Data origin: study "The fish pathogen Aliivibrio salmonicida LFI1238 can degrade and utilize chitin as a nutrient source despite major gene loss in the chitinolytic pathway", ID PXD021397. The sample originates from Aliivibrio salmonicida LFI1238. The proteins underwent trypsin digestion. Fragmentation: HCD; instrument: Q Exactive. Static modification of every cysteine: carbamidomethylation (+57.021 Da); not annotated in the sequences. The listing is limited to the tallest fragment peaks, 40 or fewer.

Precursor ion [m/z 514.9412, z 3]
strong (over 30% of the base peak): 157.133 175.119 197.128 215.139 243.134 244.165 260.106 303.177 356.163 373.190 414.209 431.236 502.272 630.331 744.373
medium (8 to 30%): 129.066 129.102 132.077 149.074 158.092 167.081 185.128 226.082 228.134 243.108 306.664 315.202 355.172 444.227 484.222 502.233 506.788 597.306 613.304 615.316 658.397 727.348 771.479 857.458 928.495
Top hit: EIMQIALNQAQGAR
Estimated confidence: very high, 99%
Modified residues: none
Molecular formula: C64H111N21O21S
Matched intensity: 68%
Protein: Polyribonucleotide nucleotidyltransferase (pnp, B6ENE6)
Species: Aliivibrio salmonicida
Neutral mass: 1541.802 Da
Order taken from the database: E1-I2, M3-Q4, G12-A13
Labelled peaks: 502.272 (y5), 431.236 (y4), 215.139 (a2), 303.177 (y3), 175.119 (y1), 356.163 (b3-H2O), 744.373 (y7), 630.331 (y6), 243.134 (b2), 157.133 (int IA-CO), 414.209 (y4-NH3), 484.222 (b4-H2O), 185.128 (int IA), 243.108 (int NQ), 158.092 (y1-NH3), 857.458 (y8), 727.348 (y7-NH3), 129.066 (int GA), 502.233 (b4), 228.134 (int LN), 928.495 (y9), 613.304 (y6-NH3), 597.306 (b5-H2O), 615.316 (b5), 444.227 (int MQIA)
Probable second peptide in the scan: QMIMVLAPK (2+), giving 244.165 (y2), 260.106 (b2), 315.202 (y3), 373.190 (b3), 658.397 (y6), 771.479 (y7)